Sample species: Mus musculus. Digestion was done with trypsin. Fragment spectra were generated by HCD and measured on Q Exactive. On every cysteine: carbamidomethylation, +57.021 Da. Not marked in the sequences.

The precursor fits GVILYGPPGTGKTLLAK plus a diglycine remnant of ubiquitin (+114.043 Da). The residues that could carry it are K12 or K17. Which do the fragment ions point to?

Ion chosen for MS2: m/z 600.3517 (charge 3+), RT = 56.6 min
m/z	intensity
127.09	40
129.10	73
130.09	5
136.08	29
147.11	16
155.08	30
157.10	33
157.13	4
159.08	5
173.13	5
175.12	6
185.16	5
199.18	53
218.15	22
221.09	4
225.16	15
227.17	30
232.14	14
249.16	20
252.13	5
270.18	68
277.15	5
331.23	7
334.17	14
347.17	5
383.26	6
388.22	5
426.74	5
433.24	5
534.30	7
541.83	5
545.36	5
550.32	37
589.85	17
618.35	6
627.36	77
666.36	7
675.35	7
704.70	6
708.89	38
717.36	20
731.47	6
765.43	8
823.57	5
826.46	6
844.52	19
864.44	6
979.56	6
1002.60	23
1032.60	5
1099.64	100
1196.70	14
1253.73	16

Putting the modification on K12 matches y1 at 147.11, y2 at 218.15 and y3 at 331.23; putting it on K17 does not. With the modification at K12, the peptide reads GVILYGPPGTGK(gg)TLLAK.

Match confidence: 0.99
Marked peaks: 1099.64 [y10]; 627.36 [y12++]; 129.10 [a2]; 270.18 [b3]; 199.18 [internal-IL-CO]; 127.09 [internal-GP-CO]; 708.89 [y13++]; 550.32 [y10++]; 157.10 [b2]; 155.08 [internal-GP]; 227.17 [internal-IL]; 136.08 [imm Y]; 1002.60 [y9]; 218.15 [y2]; 249.16 [internal-LY-CO]; 844.52 [y7]; 589.85 [y11-H2O++]; 147.11 [y1]; 1253.73 [y12]; 1196.70 [y11]; 334.17 [internal-LYG]; 765.43 [y14++]; 331.23 [y3]; 618.35 [y12-H2O++]; 383.26 [b4]; 277.15 [internal-LY]; 545.36 [y5]; 130.09 [y1-NH3]; 159.08 [internal-GT]; 252.13 [internal-GPP]; 221.09 [internal-YG]